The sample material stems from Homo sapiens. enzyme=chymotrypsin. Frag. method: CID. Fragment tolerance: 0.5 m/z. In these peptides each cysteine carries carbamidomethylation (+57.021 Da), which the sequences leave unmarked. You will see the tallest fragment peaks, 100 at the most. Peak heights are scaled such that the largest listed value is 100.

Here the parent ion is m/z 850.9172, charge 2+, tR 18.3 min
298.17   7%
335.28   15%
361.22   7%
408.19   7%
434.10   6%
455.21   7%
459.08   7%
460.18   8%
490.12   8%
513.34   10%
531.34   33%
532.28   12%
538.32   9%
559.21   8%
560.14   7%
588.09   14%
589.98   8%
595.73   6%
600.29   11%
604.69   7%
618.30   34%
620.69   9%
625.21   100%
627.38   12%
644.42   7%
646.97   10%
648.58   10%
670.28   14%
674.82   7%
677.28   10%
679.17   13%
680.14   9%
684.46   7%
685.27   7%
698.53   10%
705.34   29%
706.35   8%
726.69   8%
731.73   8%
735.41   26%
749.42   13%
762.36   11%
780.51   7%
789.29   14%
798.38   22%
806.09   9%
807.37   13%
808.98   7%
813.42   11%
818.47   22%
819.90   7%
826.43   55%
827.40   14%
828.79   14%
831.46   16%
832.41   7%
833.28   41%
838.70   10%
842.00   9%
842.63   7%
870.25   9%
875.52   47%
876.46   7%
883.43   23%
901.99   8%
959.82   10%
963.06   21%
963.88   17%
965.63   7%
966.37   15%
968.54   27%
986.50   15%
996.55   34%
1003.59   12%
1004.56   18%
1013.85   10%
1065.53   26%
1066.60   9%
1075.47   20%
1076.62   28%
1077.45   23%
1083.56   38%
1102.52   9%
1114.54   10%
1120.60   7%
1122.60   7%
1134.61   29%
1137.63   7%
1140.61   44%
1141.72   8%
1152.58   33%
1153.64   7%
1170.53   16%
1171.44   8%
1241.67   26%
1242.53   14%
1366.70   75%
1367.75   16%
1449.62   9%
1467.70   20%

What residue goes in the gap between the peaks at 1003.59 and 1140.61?
Between the peaks lies a gap of 137.02, matching histidine (H), for which the residue mass is 137.06.

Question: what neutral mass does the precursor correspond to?
Taking the proton mass 1.00728 off the m/z and then multiplying by 2 gives 1699.820 Da.

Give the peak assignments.
335.28 (y3 +TKS); 531.34 (y5 +PV); 618.30 (y6 +S); 705.34 (y7 +S); 818.47 (y8 +L); 875.52 (y9 +G); 1003.59 (y10 +Q); 1140.61 (y11 +H); 1241.67 (y12 +T); 735.41 (y14^2 +EV); 361.22 (b3 +ACE); 460.18 (b4 +V); 826.43 (b7 +THQ); 883.43 (b8 +G); 996.55 (b9 +L); 1083.56 (b10 +S); 1170.53 (b11 +S); 1366.70 (b13 +PV); 1467.70 (b14 +T); 513.34 (y5-H2O); 986.50 (y10-NH3); 1122.60 (y11-H2O); 1065.53 (b10-H2O); 1152.58 (b11-H2O); 1449.62 (b14-H2O); 670.28 (a6); 798.38 (a7); 842.00 (precursor-H2O^2); 532.28 (y5 13C); 706.35 (y7 13C); 827.40 (b7 13C); 876.46 (y9 13C); 1066.60 (b10-H2O 13C); 1141.72 (y11 13C); 1171.44 (b11 13C); 1242.53 (y12 13C); 1367.75 (b13 13C)

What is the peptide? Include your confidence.
ACEVTHQGLSSPVTKS
ID confidence: 0.99
Alternatives: -

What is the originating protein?
Immunoglobulin kappa constant (IGKC, P01834), residues 86 to 101 (shared; other genes: 1).

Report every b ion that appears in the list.
b3, b4, b7, b8, b9, b10, b11, b13 and b14.

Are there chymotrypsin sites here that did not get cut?
After L9; 1 in total.

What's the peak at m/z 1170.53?
m/z: 1170.53 | Ion: b11 | Description: the first 11 residues (ACEVTHQGLSS), charge 1+